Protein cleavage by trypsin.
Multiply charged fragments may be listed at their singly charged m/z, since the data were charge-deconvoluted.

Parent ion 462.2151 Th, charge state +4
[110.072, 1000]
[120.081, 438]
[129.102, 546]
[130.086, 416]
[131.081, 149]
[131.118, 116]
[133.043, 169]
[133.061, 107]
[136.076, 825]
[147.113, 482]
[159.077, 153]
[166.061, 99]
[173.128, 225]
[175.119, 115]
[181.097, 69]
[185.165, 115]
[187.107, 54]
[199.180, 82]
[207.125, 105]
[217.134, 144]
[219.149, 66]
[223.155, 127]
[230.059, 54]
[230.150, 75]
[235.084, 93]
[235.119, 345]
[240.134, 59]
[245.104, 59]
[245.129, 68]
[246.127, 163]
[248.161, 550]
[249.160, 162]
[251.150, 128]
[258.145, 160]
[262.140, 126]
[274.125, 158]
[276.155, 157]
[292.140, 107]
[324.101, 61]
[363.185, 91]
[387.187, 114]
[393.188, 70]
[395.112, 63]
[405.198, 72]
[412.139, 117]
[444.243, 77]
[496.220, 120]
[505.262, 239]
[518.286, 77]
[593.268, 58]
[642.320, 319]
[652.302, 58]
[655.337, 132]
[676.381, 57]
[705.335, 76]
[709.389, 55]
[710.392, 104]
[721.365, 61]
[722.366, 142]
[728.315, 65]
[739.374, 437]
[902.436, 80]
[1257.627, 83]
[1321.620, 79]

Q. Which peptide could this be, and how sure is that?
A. {"LC(cam)NHPFM(ox)FQHIEEK": 0.99}

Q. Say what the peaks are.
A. imm. H at 110.072 | y1-H2O at 129.102 | y1 at 147.113 | imm. F at 120.081 | y1-NH3 at 130.086 | imm. C(cam) at 133.043 | a2 at 246.127 | y2-H2O at 258.145 | b2 at 274.125 | y2 at 276.155 | y5 at 655.337 | internal C(cam)NH at 412.139 | y3-H2O at 387.187 | y10-CH4SO at 1257.627 | y10 at 1321.620 | y4 at 518.286 | y3 at 405.198 | y10-H2O^2+ at 652.302

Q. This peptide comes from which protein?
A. ATP-dependent helicase brm (LOC118262304, A0A2H1W267, Spodoptera frugiperda), residues 1158 to 1171; number of other genes with the same peptide: 1.

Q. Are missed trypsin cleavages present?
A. Zero.

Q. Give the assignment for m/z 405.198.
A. The ion observed at m/z 405.198 is y3. It represents the last 3 residues (EEK), charge 1+.

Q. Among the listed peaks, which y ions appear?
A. y1, y2, y3, y4, y5 and y10.